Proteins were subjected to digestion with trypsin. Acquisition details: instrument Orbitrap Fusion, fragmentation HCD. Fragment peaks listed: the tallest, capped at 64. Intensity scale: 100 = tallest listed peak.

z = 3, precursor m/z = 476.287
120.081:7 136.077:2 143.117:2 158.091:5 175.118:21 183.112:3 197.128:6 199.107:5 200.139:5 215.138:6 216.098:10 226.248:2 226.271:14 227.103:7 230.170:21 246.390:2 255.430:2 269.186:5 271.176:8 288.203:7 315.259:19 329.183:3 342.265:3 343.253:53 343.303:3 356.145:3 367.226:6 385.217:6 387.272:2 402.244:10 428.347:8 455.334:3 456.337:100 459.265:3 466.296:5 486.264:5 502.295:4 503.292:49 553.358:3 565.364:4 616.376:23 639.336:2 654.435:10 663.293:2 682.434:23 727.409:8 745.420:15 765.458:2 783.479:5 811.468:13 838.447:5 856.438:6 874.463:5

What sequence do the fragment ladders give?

In neutral form, the 3+ precursor at m/z 476.287 has a mass of 1425.839 Da.

y series, reading in from the C-terminus, initial value water plus a proton (19.018):
y1 175.118: +156.100 = R
y2 288.203: +113.085 = L/I
y3 402.244: +114.041 = N
y4 503.292: +101.048 = T
y5 616.376: +113.084 = L/I
y6 745.420: +129.044 = E
y7 874.463: +129.043 = E
Mass difference, last y ion to MH+: 552.38 = unidentified residues

b series, N-terminal end first, starting from the mass of a proton (1.007):
b1 343.253: +342.246 = L/I with the terminal +229.16
b2 456.337: +113.084 = L/I
b4 682.434: +226.097 = possibly E + P (order not shown)
b5 811.468: +129.034 = E

From b 456.337, y 874.463 and the neutral mass: 97.05 = P

The peptide matched here is [+229.1629]-ILPEEITNLR; its mass is calculated as 1425.839 Da. Caveat: nothing in these steps tells L from I.

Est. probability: 0.99
Peaks accounted for:
  175.118 y1
  288.203 y2
  402.244 y3
  503.292 y4
  616.376 y5
  745.420 y6
  874.463 y7
  486.264 y8(2+)
  343.253 b1
  456.337 b2
  682.434 b4
  811.468 b5
  158.091 y1-17
  271.176 y2-17
  385.217 y3-17
  727.409 y6-18
  856.438 y7-18
  315.259 a1
  428.347 a2
  654.435 a4
  783.479 a5
  197.128 int. IT-18
  199.107 int. PE-28
  215.138 int. IT
  216.098 int. TN
  227.103 int. PE
  329.183 int. ITN
  356.145 int. PEE
  230.170 cleaved tag